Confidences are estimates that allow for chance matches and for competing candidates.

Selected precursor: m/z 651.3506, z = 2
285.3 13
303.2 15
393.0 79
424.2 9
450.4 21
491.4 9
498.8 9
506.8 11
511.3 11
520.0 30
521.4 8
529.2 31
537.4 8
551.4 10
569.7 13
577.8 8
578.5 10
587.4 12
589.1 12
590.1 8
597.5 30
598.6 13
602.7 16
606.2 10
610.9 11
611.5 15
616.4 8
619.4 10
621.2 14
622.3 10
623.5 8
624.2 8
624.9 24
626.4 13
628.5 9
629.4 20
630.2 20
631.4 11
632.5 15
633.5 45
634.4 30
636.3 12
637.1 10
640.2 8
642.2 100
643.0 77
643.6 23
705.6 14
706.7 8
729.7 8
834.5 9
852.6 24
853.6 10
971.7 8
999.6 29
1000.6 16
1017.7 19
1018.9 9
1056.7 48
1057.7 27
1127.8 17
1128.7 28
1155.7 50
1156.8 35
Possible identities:
  RQPSQGPTFGVK, 99%
Modified residues: none | Chemical formula: C57H92N18O17 | Bond coverage: 7 of 11 | Protein match: Monofunctional C1-tetrahydrofolate synthase, mitochondrial (Mthfd1l, Q3V3R1) | Taxon: Mus musculus | Measured neutral mass: 1300.687 Da | Specificity: one end was not made by the enzyme | Order not shown by the fragments: R1-Q2, P3-Q5, G6-P7
Ion assignments:
285.3: b(2)
450.4: y(4)
529.2: b(10) 2+
551.4: y(5)
597.5: b(5)
598.6: b(5) isotope
642.2: parent-H2O 2+
705.6: y(7)
706.7: y(7) isotope
834.5: b(8)-H2O
852.6: b(8)
853.6: b(8) isotope
971.7: a(9)
999.6: b(9)
1017.7: y(10)
1018.9: y(10) isotope
1056.7: b(10)
1057.7: b(10) isotope
1127.8: a(11) or y(11)-H2O
1128.7: y(11)-NH3
1155.7: b(11)
1156.8: b(11) isotope

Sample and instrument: The sample analysed here came from Mus musculus. The study identifies proteins that associate with PDZD8 in mouse Neuro2A cells. FLAG-PDZD8 complexes were purified from cells stably expressing FLAG-PDZD8 or an empty control vector and analysed by shotgun proteomics; peptides found in the control were subtracted from those in the FLAG-PDZD8 pull-down. Recorded for this sample: strain: Neuro2A; material: cells; extract: anti-FLAG immunoprecipitate, SDS-PAGE. The proteins were cleaved with trypsin. Run on LTQ Orbitrap. Fragment m/z values are accurate only to about 0.5.